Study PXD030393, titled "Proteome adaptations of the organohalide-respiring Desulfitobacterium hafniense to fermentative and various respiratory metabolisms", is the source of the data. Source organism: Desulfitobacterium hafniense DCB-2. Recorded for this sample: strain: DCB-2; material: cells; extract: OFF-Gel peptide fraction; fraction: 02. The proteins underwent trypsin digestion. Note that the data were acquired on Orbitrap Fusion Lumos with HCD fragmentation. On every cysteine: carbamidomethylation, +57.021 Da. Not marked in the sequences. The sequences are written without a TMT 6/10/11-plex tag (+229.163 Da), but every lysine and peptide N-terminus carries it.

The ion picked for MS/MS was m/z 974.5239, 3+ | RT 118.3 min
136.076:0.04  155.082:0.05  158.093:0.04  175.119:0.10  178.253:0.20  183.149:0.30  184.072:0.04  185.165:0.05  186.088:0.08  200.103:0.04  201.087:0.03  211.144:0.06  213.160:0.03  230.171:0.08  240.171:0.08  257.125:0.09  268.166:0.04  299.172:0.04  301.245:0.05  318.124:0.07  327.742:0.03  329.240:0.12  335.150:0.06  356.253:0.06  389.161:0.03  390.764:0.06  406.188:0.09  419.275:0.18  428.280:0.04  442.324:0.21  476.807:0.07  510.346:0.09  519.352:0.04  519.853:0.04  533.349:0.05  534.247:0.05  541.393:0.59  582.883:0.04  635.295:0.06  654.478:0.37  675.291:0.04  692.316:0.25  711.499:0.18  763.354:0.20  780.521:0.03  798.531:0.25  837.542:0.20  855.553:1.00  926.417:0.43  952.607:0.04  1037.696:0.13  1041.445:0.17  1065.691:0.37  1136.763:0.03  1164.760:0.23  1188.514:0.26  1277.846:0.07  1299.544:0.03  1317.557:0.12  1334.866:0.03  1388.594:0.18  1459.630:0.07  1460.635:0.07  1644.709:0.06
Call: VLVIGSGPIVIGQAAEFDYAGTQACR
Estimated confidence: very high
Theoretical neutral mass: 2920.5320 Da
Precursor mass error: +6.1 ppm
Bond coverage: 25 of 25
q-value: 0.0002
Observed mass: 2920.550 Da
Residues whose order the peaks leave open: none
Matched peaks:
mz,ion
136.076,Y immonium
155.082,internal GP
158.093,y1-NH3
175.119,y1
183.149,internal PI-CO
185.165,internal LV-CO
186.088,internal GQ
200.103,internal QA
201.087,internal AE
211.144,internal PI
213.160,internal LV
230.171,whole tag
257.125,internal GQA
268.166,internal GPI
299.172,internal IGQ
301.245,a1
318.124,y2-NH3
329.240,b1
335.150,y2
389.161,y3-NH3
406.188,y3
442.324,b2
534.247,y4
541.393,b3
635.295,y5
654.478,b4
675.291,y6-NH3
692.316,y6
711.499,b5
763.354,y7
780.521,b6-H2O
798.531,b6
837.542,b7-H2O
855.553,b7
926.417,y8
952.607,b8
1037.696,a9
1041.445,y9
1065.691,b9
1136.763,a10
1164.760,b10
1188.514,y10
1277.846,b11
1299.544,y11-H2O
1317.557,y11
1334.866,b12
1388.594,y12
1459.630,y13
1460.635,y13 isotope
1644.709,y15